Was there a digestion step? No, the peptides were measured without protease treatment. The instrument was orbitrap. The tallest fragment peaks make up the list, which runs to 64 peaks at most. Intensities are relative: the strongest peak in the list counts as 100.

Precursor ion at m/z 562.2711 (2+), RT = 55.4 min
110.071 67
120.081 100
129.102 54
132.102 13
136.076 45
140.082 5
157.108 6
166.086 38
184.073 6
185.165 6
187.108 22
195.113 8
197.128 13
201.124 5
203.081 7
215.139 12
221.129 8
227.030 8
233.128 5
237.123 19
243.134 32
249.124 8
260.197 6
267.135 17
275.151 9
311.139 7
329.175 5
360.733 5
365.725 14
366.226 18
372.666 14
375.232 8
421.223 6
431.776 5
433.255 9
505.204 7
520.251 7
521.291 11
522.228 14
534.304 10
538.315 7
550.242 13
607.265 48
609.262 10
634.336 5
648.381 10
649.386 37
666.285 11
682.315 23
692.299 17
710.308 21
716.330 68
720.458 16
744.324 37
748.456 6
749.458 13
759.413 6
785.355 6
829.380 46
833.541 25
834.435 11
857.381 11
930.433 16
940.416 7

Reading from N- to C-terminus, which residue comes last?
F (phenylalanine).

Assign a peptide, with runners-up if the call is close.
RFMDGHITF
Chance of being right: 99%
Competing matches: nothing close

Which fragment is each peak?
y1: 166.086
y2: 267.135
b4: 550.242
b5: 607.265
b6: 744.324
b6^2: 372.666
y2-H2O: 249.124
a6: 716.330
imm. H: 110.071
imm. F: 120.081
Likely interfering peptide: RYSDSTFTF [z=2] - b4 522.228, b5 609.262, b6 710.308, b7 857.381